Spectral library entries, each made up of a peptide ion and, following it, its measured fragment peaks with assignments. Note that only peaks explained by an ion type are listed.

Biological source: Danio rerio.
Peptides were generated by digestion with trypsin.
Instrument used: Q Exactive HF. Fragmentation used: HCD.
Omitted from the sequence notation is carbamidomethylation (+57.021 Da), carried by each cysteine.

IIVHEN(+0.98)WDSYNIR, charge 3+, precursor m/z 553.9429
[110.072,9199] <imm H>
[136.076,10000] <imm Y>
[159.092,4287] <imm W>
[175.119,3879] <y1>
[199.180,8965] <a2>
[227.176,2744] <b2>
[237.135,4880] <int(VH)>
[267.109,1290] <int(HE)>
[288.203,2196] <y2>
[350.221,1307] <int(IVH)>
[366.177,2046] <int(VHE)>
[402.247,5254] <y3>
[565.311,4490] <y4>
[652.344,9424] <y5>
[667.794,3291] <y10++>
[668.296,3975] <y10++ iso1>
[707.378,1626] <b6>
[717.327,2404] <y11++>
[767.374,7310] <y6>
[953.449,2888] <y7>
[1068.478,1864] <y8>
[1197.524,3318] <y9>
Reliability: 99%

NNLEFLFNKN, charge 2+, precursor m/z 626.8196
[120.081,10000] <imm F>
[133.061,947] <y1>
[212.067,1854] <b2-NH3>
[229.094,7627] <b2>
[243.147,2427] <y2-H2O>
[261.158,3179] <y2>
[325.152,1129] <b3-NH3>
[342.178,2283] <b3>
[375.199,3518] <y3>
[408.227,872] <int(FLF)>
[454.191,1121] <b4-NH3>
[471.221,791] <b4>
[505.247,1068] <y4-NH3>
[522.269,2147] <y4>
[618.311,1266] <p-NH3++>
[635.349,1703] <y5>
[765.392,1191] <y6-NH3>
[782.427,2964] <y6>
[893.444,896] <y7-H2O>
[911.462,2220] <y7>
[1007.516,964] <y8-NH3>
[1024.536,1387] <y8>
Reliability: 99%

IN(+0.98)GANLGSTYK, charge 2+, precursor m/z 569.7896
[129.103,5854] <y1-H2O>
[130.086,1346] <y1-NH3>
[136.076,10000] <imm Y>
[147.113,2050] <y1>
[201.124,2228] <a2>
[229.118,1788] <b2>
[286.141,2056] <b3>
[427.221,2742] <y8++>
[447.222,757] <y9-NH3++>
[447.722,856] <y9-NH3++ iso1>
[498.253,740] <y4>
[555.279,3037] <y5>
[668.362,1182] <y6>
[782.402,2417] <y7>
[893.439,1221] <y9-NH3>
[910.467,4460] <y9>
[1025.489,5977] <y10>
Reliability: 99%